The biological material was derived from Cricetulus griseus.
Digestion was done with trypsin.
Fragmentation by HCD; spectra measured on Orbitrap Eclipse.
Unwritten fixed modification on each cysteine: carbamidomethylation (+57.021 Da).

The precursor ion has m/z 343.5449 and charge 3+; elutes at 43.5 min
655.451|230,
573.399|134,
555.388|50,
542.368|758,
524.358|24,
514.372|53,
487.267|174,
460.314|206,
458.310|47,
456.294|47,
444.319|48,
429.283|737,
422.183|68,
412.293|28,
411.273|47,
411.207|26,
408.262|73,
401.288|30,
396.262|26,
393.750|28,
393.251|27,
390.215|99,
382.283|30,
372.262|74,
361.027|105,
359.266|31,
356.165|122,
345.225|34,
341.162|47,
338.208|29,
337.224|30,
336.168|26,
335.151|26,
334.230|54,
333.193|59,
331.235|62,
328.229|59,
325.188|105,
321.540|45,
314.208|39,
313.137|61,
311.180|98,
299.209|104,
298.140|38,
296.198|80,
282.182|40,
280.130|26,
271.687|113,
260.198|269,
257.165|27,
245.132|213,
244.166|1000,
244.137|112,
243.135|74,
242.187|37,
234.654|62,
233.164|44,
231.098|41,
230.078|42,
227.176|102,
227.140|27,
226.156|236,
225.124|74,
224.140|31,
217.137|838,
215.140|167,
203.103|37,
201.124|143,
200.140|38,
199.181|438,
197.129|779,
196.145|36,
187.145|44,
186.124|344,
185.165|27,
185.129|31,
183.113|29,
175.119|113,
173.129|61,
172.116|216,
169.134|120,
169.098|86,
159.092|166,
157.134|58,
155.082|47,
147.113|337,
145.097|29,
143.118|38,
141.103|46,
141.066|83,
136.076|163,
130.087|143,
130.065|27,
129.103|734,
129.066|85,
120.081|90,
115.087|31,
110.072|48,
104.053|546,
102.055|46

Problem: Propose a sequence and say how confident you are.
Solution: {"ELMLLGKPK": "99%"}

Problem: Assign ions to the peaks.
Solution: y2 244.166, y5 542.368, y4 429.283, y1-H2O 129.103, Imm-M 104.053, y1 147.113, y2-H2O 226.156, y6 655.451, a2 215.140, y1-NH3 130.087, b3-H2O 356.165, y5 2+ 271.687, int(LGK) 299.209, b2-H2O 225.124, y3 372.262, b2 243.135, y6 2+ 328.229, y4-H2O 411.273, a1 102.055, y7 2+ 393.750, int(LLGK) 412.293, y2-NH3 227.140, int(LGKP) 396.262

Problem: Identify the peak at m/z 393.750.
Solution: m/z 393.750 is labelled y7 2+, which refers to the last 7 residues (MLLGKPK), charge 2+.

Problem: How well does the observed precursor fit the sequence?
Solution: The error is +2.8 ppm, given a calculated m/z of 343.5439.

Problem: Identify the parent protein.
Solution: Transcription factor A, mitochondrial (Tfam, A0A8C2MNZ5), residues 148 to 156; the same sequence is also encoded elsewhere (other genes: 1).

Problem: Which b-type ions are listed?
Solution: b2.